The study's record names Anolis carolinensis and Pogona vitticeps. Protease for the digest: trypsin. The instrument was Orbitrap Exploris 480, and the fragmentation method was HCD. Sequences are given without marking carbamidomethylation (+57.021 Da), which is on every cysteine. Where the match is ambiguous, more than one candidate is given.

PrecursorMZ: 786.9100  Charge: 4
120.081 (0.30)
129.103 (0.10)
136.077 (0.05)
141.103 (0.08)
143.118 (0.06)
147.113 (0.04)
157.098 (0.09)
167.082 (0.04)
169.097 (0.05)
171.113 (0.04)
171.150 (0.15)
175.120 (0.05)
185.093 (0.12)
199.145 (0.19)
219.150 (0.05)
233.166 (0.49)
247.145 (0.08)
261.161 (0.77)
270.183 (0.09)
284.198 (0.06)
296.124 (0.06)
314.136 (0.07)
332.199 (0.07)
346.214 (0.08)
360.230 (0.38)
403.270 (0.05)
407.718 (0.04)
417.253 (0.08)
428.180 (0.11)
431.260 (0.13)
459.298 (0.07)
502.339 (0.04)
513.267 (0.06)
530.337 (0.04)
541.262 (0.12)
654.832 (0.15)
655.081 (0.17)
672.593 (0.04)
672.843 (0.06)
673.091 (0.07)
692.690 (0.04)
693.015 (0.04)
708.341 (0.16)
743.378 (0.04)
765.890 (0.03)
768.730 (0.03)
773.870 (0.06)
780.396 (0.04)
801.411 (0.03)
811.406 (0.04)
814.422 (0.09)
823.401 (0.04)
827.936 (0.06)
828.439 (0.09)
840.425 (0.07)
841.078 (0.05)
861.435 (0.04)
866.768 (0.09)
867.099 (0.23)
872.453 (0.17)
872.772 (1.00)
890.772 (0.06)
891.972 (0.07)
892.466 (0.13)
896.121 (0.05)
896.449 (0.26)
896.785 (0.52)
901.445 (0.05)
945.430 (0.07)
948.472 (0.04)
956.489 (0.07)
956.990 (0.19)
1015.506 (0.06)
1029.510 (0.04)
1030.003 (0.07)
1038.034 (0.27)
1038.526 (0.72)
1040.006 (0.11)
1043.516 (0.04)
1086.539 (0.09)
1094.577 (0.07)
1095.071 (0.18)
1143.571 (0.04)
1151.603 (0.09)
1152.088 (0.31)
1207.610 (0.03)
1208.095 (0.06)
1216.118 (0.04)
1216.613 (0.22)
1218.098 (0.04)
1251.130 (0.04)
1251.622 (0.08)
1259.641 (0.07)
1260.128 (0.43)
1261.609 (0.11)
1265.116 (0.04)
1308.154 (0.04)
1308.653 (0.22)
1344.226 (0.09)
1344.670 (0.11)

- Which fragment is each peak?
  y1 +R 175.120, y6 814.422, y6^2 407.718, y7 +S 901.445, y8 +N 1015.506, y9 +A 1086.539, y14^2 827.936, y15^2 +Q 891.972, y16^2 +E 956.489, y17^2 +Y 1038.034, y18^2 +I 1094.577, y19^2 +N 1151.603, y20^2 +E 1216.118, y21^2 +S 1259.641, y22^2 +P 1308.154, y22^3 872.453, y23^3 +A 896.121, b2 +LF 261.161, b3 +V 360.230, b4 +V 459.298, b5 +A 530.337, y17-17^2 1029.510, y20-17^2 1207.610, y21-17^2 1251.130, b11-17 1216.613, b12-18 1344.670, a2 233.166, a5 502.339, int(VVA) 270.183, int(PSE-18) 296.124, int(PSE) 314.136, int(FVV) 346.214, int(FVVA) 417.253, int(PSEN) 428.180, int(PSENI) 541.262, immonium F 120.081, immonium Y 136.077, y14^2 13C 828.439, y15^2 13C 892.466, y17-17^2 13C 1030.003, y18^2 13C 1095.071, y21-17^2 13C 1251.622

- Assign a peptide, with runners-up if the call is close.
  1) LFVVAPSENIYEQGLREIANSPHELYR [very high]

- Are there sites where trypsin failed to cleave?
  Missed cleavage count: 1; located after R16.